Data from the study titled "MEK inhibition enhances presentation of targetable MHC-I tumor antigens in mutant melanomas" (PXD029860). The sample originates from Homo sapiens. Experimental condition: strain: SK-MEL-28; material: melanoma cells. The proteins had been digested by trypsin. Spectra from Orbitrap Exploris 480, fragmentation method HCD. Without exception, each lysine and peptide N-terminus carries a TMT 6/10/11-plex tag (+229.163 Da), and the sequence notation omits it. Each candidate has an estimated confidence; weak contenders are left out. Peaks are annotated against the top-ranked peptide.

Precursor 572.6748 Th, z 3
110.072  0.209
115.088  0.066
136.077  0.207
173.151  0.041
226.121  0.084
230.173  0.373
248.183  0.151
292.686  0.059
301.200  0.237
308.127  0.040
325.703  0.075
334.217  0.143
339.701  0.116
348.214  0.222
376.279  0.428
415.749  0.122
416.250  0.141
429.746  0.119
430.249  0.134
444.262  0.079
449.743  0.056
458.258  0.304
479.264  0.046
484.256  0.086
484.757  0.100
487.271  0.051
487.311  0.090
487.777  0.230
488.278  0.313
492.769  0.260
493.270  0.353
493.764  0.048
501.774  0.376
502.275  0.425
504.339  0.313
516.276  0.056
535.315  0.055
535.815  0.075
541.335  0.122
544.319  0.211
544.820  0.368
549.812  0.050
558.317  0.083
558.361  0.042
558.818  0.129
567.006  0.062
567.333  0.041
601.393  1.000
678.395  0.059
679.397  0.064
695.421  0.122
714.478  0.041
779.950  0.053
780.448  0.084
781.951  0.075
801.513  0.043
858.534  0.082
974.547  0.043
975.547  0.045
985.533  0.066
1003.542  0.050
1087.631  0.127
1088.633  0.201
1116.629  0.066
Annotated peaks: y1 +K at 376.279; y2 +Q at 504.339; y3 +P at 601.393; y3^2 at 301.200; y4 +L at 714.478; y5 +S at 801.513; y6 +G at 858.534; b3 +RTA at 558.361; b4 +H at 695.421; b4^2 at 348.214; b5^2 +Y at 429.746; b6^2 +G at 458.258; b7^2 +S at 501.774; b8^2 +L at 558.317; y2-17 at 487.311; y3-17^2 at 292.686; b3-17 at 541.335; b4-17 at 678.395; b4-17^2 at 339.701; b6-17^2 at 449.743; b7-18^2 at 492.769; PQ internal at 226.121; YGS internal at 308.127; imm(H) at 110.072; imm(Y) at 136.077; cleaved tag at 230.173; b7^2 iso1 at 502.275
Sequence: RTAHYGSLPQK
Conf.: secure
Chemical formula: C71[13C]8H128N20[15N]2O20; Error: +8.2 ppm; Intensity explained: 57%; Backbone bonds with an ion: 8 of 10; Protein: Myelin basic protein (MBP, P02686); Location: 199-209; Organism: Homo sapiens; Neutral mass: 1715.003 Da; Peptide ends: one end was not made by the enzyme; Residues whose order the peaks leave open: R1-A3